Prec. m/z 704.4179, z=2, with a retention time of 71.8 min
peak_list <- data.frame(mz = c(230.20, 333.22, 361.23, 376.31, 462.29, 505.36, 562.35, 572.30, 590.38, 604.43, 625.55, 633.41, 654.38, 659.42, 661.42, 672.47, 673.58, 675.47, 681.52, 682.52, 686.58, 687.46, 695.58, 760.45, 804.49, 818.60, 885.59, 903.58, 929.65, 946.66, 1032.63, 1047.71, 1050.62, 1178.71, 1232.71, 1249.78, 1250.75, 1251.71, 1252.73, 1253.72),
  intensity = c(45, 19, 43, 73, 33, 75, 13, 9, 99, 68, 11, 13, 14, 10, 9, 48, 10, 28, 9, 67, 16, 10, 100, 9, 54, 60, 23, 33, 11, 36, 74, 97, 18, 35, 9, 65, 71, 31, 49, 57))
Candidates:
1) [TMT6plex]-MTQLTVEK[TMT6plex] - 99%
Mods: a TMT 6/10/11-plex tag on the N-terminus and a TMT 6/10/11-plex tag on K8; Chemical formula: C56[13C]8H112N12[15N]2O18S; Share of listed intensity explained: 61%; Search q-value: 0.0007; Taxon: Homo sapiens; Order not shown by the fragments: L4-T5
Peaks accounted for: y1 at 376.31, y2 at 505.36, y3 at 604.43, y5 at 818.60, y6 at 946.66, y7 at 1047.71, b1 at 361.23, b2 at 462.29, b3 at 590.38, b5 at 804.49, b6 at 903.58, b7 at 1032.63, y6-17 at 929.65, b3-18 at 572.30, b6-18 at 885.59, a1 at 333.22, a3 at 562.35, a4 at 675.47, p-18^2 at 695.58

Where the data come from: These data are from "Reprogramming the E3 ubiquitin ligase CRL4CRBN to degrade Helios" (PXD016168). Sample species: Homo sapiens. Conditions of this sample: run type: fraction series; strain: Jurkat; material: cells; health: T-cell acute lymphoblastic leukemia cell line; time: 4 hours; tmt channels: vehicle (DMSO) x3, ALV1 1 µM, ALV2 1 µM; fraction: 9. Peptides were generated by digestion with trypsin. The spectra come from Orbitrap Fusion Lumos, and fragmentation was by CID. Fragments were measured at unit resolution, so match them within 0.5 m/z.